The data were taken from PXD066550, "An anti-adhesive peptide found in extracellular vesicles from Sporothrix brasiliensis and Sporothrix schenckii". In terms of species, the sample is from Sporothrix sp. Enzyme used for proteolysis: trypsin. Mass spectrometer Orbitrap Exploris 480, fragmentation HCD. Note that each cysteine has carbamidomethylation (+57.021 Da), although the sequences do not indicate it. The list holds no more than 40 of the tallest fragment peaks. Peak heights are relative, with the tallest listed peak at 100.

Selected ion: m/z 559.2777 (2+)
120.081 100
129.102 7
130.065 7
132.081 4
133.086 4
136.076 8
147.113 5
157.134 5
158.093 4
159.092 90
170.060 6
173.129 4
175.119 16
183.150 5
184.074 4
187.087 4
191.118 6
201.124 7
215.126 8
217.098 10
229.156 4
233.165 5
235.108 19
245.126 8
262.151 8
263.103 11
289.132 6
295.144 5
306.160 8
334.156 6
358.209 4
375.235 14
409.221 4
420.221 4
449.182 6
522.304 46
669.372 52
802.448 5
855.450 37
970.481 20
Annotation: 120.081 = F immonium; 158.093 = y1-NH3; 159.092 = W immonium; 173.129 = internal-LS-CO; 175.119 = y1; 201.124 = internal-LS; 235.108 = a2; 245.126 = y2-NH3; 262.151 = y2; 263.103 = b2; 295.144 = internal-FF; 306.160 = internal-WF-CO; 334.156 = internal-WF; 358.209 = y3-NH3; 375.235 = y3; 449.182 = b3; 522.304 = y4; 669.372 = y5; 855.450 = y6; 970.481 = y7
Rank 1: FDWFFLSR, probability 99%
PTMs: none
Chemical formula: C57H72N12O12
Bond coverage: 7 of 7
Stretches of unproven order: none